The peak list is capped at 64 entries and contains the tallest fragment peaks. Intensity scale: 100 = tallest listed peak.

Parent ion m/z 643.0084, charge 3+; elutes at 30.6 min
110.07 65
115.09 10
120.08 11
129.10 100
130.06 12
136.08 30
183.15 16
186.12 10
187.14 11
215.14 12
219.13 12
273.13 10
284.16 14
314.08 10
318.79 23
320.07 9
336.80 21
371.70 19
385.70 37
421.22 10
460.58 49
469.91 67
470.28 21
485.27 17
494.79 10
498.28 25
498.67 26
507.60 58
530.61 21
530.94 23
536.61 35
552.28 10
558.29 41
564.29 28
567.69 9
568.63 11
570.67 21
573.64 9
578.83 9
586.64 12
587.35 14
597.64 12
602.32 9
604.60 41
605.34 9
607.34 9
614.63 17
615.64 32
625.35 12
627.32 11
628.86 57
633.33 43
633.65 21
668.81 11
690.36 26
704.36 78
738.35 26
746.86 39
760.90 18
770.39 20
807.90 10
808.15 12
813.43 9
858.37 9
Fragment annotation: 219.13 (y2 +LS), 470.28 (b4), 633.33 (b5 +Y), 770.39 (b6 +H), 385.70 (b6++), 421.22 (b7++ +A), 485.27 (b8++ +K), 704.36 (b12++), 760.90 (b13++ +L), 627.32 (b11-NH3++), 605.34 (a5), 110.07 (imm(H)), 136.08 (imm(Y))
First choice: RLAEYHAKATEHLSTLS, confident, 99%
Modifications: none
Molecular formula: C84H135N25O27
Theoretical neutral mass: 1925.9959 Da
Share of listed intensity explained: 25%
Bond coverage: 8 of 16
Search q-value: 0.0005
From protein: Apolipoprotein A-I (APOA1, P02647)
Position in protein: 212-228
Protein's organism: Homo sapiens
Neutral mass: 1926.003 Da

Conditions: Sampled organism(s): Homo sapiens. Sample conditions: material: tumor tissue; clinical group: clear cell renal cell carcinoma; extract: HLA class II peptides (Tü39 and L243 immunoprecipitation). Enzyme field: none; sample not digested. Spectra were acquired by HCD fragmentation; the instrument was LTQ Orbitrap.